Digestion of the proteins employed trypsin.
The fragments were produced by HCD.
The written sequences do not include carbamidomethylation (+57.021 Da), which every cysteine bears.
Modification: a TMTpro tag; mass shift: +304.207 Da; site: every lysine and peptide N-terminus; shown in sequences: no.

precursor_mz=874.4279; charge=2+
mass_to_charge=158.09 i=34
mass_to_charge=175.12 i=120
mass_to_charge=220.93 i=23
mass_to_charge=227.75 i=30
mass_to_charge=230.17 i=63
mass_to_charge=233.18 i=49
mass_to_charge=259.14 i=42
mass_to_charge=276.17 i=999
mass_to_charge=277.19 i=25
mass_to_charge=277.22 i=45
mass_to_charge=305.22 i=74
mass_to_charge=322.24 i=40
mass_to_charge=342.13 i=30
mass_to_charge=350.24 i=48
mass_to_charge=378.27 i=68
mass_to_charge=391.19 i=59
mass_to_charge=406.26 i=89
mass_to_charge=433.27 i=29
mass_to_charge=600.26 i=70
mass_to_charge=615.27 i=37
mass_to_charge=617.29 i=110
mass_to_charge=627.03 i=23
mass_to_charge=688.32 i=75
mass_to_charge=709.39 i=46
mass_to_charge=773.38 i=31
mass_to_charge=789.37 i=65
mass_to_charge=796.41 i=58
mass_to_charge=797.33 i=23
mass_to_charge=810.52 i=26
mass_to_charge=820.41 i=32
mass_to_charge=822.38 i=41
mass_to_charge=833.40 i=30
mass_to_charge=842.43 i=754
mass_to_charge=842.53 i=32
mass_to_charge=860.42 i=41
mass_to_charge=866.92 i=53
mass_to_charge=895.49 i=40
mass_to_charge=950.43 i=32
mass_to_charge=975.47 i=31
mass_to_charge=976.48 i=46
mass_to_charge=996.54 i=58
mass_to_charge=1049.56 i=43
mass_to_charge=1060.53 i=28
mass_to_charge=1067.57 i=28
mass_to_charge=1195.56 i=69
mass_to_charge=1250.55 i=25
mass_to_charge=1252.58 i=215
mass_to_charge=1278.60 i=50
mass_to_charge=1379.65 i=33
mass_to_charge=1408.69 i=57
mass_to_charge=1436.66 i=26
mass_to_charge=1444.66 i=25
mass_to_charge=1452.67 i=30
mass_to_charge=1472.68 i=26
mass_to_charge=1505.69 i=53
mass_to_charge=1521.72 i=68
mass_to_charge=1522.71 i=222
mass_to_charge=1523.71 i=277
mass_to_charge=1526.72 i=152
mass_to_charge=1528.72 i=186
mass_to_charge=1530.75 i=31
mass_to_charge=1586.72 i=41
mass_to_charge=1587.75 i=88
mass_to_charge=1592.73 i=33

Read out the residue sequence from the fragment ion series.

Neutral mass 1746.841 Da (precursor m/z 874.4279, 2+).

y series | from C-terminus | start H2O + H+ (19.018):
y1 175.12: +156.10 = R
y2 276.17: +101.05 = T
y3 391.19: +115.02 = D
y5 617.29: +226.10 = a gap that fits E + P (order open)
y6 688.32: +71.03 = A
y7 789.37: +101.05 = T
y9 975.47: +186.10 = a gap that fits S + V (order open)
y11 1195.56: +220.09 = a gap that fits G + Y (order open)
The whole peptide (MH+) lies 552.29 above the last y ion, matching a gap that fits M(+15.99) + T, after taking off the terminal +304.21 (order open)

b series | from N-terminus | start H+ (1.007):
b1 406.26: +405.25 = T with the terminal +304.21
b? 773.38: +367.12 = an open gap
b? 860.42: +87.04 = S
b? 1060.53: +200.11 = a gap that fits L/I + S, or T + V (order open)
b? 1472.68: +412.15 = an open gap
Last b ion to MH+ minus water: 257.16 = a gap that fits R + T (order open)

Given the precursor mass, the b ion at 406.26 and the y ion at 1195.56 break bonds that are 147.04 apart: M(+15.99)
Given the precursor mass, the b ion at 860.42 and the y ion at 789.37 break bonds that are 99.07 apart: V

These singly charged ions give only part of the sequence: TM[Oxidation]<gap 220.09>SVTA<gap 226.10>DTR.

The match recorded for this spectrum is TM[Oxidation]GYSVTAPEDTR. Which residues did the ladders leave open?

220.09: GY, 220.085 by calculation
226.10: PE, 226.095 by calculation
Total: 1746.842 Da calculated, 1746.841 Da from the precursor.

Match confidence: confident
Interpreted peaks: [(158.09, "y1-NH3"), (175.12, "y1"), (259.14, "y2-NH3"), (276.17, "y2"), (342.13, "int PED"), (378.27, "a1"), (391.19, "y3"), (406.26, "b1"), (600.26, "y5-NH3"), (617.29, "y5"), (688.32, "y6"), (709.39, "b4-CH4SO"), (773.38, "b4"), (789.37, "y7"), (796.41, "b5-CH4SO"), (842.43, "parent-CH4SO^2+"), (860.42, "b5"), (975.47, "y9"), (996.54, "b7-CH4SO"), (1060.53, "b7"), (1067.57, "b8-CH4SO"), (1195.56, "y11"), (1278.60, "y12-CH4SO"), (1408.69, "b11-CH4SO"), (1472.68, "b11")]